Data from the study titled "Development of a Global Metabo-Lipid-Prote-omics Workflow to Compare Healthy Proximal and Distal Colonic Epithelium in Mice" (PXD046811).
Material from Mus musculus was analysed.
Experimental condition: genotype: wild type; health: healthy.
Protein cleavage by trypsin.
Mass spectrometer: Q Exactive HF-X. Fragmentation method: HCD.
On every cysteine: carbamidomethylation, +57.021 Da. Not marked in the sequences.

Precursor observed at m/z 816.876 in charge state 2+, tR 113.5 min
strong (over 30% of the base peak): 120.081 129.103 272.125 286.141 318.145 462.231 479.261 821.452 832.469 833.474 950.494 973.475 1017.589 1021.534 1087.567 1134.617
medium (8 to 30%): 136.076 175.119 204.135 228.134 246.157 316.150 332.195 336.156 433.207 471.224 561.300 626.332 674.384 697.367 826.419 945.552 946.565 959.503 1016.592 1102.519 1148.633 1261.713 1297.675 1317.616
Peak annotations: imm(F) = 120.081 | y(1)-18 = 129.103 | y(2) = 204.135 | b(3) = 316.150 | y(3) = 332.195 | y(4)-17 = 462.231 | y(4) = 479.261 | y(5) = 626.332 | y(6) = 697.367 | y(7) = 826.419 | y(8) = 973.475 | y(9) = 1102.519 | y(11) = 1317.616
Possible sequences:
1. SDLSQEFEAFFQGK 90%
Modified residues: none | Molecular formula: C74H105N17O25 | Bond coverage: 9 of 13 | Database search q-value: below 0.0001 | Source protein: NLR family CARD domain-containing protein 4 (Nlrc4, Q3UP24) | Residues: 569-582 | Organism: Mus musculus | Order taken from the database: S1-L3, S4-Q5, G13-K14
Probably mixed in: TSFYLAEFLVSEAR, 2+, precursor 816.92. Ions: y(1) = 175.119 | y(2) = 246.157 | b(3) = 336.156 | y(5) = 561.300 | y(6) = 674.384 | y(7) = 821.452 | y(8) = 950.494 | y(9) = 1021.534 | y(10) = 1134.617 | y(11) = 1297.675